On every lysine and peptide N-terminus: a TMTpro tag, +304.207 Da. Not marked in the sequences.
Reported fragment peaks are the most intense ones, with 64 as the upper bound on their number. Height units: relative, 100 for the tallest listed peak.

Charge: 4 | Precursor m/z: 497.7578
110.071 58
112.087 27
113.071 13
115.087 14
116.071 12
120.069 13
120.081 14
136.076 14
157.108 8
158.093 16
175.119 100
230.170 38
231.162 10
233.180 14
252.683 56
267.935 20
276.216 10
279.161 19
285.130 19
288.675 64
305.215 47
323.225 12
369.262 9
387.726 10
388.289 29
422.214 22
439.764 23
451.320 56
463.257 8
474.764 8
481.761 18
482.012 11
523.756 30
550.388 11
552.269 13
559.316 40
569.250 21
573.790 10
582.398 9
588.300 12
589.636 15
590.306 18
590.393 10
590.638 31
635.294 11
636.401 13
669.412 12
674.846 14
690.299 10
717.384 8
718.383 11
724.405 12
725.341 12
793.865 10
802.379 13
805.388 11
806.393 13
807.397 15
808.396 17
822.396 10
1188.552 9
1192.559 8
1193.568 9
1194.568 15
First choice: RDPEEDGM(+15.99)MKR - 0.70; RDPEEDGMM(+15.99)KR - 0.25
These differ only in where the modification sits.
Taxon: Homo sapiens
Assignments, taking the likeliest candidate:
175.12: y1
231.16: b1 2+
288.68: b2 2+
523.76: b6 2+
552.27: b7 2+
157.11: y1-H2O
158.09: y1-NH3
590.39: y2-NH3
559.32: b2-NH3
481.76: parent-CH4SO 4+
112.09: imm R-NH3
305.22: cleaved tag
482.01: parent-CH4SO 4+ 13C

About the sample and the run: The sample is from Homo sapiens. The sample: strain: LNCaP; material: nuclear lysate. Proteolytic enzyme: trypsin. Fragment spectra were generated by HCD and measured on Orbitrap Exploris 480.